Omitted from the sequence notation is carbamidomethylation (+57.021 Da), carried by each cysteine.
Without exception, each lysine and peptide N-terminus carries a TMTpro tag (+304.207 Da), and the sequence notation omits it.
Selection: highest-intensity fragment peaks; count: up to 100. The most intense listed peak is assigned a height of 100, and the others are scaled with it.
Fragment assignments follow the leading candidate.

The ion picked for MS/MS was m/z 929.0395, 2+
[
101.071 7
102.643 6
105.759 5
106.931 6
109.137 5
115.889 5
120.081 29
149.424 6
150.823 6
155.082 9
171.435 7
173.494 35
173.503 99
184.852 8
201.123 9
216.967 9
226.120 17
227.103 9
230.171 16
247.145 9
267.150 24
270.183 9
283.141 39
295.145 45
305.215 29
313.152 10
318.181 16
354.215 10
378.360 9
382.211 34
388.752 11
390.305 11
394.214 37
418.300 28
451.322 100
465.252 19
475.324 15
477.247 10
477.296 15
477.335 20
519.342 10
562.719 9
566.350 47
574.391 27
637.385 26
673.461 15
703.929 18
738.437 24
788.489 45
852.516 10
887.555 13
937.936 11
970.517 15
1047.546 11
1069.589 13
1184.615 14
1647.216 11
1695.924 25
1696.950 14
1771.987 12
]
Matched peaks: 451.322 is y1 +K, 566.350 is y2 +D, 970.517 is y5 +FQE, 1069.589 is y6 +V, 1184.615 is y7 +D, 418.300 is b1 +L, 475.324 is b2 +G, 574.391 is b3 +V, 673.461 is b4 +V, 788.489 is b5 +D, 887.555 is b6 +V, 477.247 is y5-NH3^2+, 390.305 is a1, 101.071 is imm. Q, 120.081 is imm. F, 305.215 is cleaved tag
ID: LGVVDVFQEDK
How sure: confident, 99%
Modified residues: only the fixed ones | Calculated mass: 1856.0541 Da | Precursor error: +5.6 ppm | Matched intensity: 36% | Backbone bonds with an ion: 8 of 10 | Protein: Leukocyte elastase inhibitor (Serpinb9, O08797) | Species: Mus musculus

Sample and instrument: The sample is from Mus musculus. Enzymatic digestion was performed using trypsin. These are HCD spectra acquired on Orbitrap Fusion.